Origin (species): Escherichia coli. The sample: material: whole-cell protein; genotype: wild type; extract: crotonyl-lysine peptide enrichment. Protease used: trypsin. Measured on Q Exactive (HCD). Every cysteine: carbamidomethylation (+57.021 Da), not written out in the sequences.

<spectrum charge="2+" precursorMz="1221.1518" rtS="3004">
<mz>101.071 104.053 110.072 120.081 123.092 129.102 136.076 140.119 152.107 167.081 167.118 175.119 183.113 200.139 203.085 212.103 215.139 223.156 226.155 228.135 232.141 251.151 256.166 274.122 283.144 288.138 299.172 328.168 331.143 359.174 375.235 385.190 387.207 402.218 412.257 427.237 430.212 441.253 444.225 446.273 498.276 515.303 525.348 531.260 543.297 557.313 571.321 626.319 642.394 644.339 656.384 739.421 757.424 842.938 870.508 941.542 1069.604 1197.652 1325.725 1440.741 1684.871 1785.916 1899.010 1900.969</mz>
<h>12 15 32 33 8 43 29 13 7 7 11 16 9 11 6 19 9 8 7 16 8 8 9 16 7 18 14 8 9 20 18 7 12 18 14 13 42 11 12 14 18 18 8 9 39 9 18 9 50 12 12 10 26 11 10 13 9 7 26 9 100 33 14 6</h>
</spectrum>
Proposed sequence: GVMAALLTPFDQQQALDK[Crotonyl]ASLR, 0.99
Chemical formula: C108H177N29O33S
Share of listed intensity explained: 65%
Source protein: N-acetylneuraminate lyase (nanA, P0A6L5)
Location: 7-28
Precursor neutral mass: 2440.289 Da
Fragment ions:
mz,ion
1684.871,b16
642.394,y5
129.102,a2
430.212,b5
543.297,b6
1785.916,y15
120.081,imm. F
1325.725,y11
757.424,b8
359.174,b4
515.303,a6
375.235,y3
288.138,b3
402.218,a5
175.119,y1
274.122,int. MAA
104.053,imm. M
1899.010,y16
446.273,y4
941.542,y8
101.071,imm. Q
656.384,b7
387.207,int. MAAL
842.938,y14(2+)
870.508,y7
739.421,b8-18
215.139,int. LT
256.166,int. AAL
1069.604,y9
1440.741,y12
1197.652,y10
203.085,int. MA